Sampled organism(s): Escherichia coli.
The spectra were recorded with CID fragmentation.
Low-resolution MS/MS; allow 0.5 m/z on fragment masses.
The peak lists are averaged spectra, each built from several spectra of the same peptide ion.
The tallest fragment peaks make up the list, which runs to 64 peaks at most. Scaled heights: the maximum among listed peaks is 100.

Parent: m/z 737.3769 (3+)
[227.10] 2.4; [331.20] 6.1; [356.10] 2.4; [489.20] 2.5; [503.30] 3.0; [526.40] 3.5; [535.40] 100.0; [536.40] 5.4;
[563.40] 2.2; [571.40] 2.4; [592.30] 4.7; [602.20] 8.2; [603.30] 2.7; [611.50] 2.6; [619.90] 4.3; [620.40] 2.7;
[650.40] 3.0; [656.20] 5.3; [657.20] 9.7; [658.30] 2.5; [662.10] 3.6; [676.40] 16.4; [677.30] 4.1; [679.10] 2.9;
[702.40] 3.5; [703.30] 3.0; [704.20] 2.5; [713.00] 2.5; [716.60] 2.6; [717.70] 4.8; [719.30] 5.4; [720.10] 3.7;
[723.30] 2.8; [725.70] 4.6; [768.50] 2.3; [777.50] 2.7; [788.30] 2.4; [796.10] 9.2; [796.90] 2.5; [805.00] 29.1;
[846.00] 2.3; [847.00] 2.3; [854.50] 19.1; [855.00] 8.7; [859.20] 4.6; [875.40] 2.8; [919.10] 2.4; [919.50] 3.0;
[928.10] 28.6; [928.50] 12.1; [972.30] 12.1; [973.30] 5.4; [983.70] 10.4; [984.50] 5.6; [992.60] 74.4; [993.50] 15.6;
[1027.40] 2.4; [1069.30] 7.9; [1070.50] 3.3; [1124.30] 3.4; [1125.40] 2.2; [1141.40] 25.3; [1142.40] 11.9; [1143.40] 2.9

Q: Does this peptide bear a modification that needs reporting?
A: None to report.

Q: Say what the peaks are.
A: y3 +PSK at 331.20 | y6 +PND at 657.20 | y7 +M at 788.30 | y8 +S at 875.40 | y9 +P at 972.30 | y10 +P at 1069.30 | y10(2+) at 535.40 | y11(2+) +N at 592.30 | y13(2+) +PA at 676.40 | y15(2+) +EK at 805.00 | y16(2+) +V at 854.50 | y17(2+) +F at 928.10 | y18(2+) +E at 992.60 | b2 +II at 227.10 | b3 +E at 356.10 | b4 +F at 503.30 | b5 +V at 602.20 | b9 at 1027.40 | b10 +N at 1141.40 | b11(2+) +P at 619.90 | y15-H2O(2+) or y15-NH3(2+) at 796.10 | b5 iso1 at 603.30 | y6 iso1 at 658.30 | y9 iso1 at 973.30 | y10 iso1 at 1070.50 | b10 iso1 at 1142.40

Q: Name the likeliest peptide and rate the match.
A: IIEFVEKPANPPSMPNDPSK, firm

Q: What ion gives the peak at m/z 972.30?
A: The peak at m/z 972.30 is assigned to y9, which represents the last 9 residues (PSMPNDPSK), charge 1+.

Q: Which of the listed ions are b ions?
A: b2, b3, b4, b5, b9, b10 and b11.

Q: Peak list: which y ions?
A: y3, y6, y7, y8, y9, y10, y11, y13, y15, y16, y17 and y18.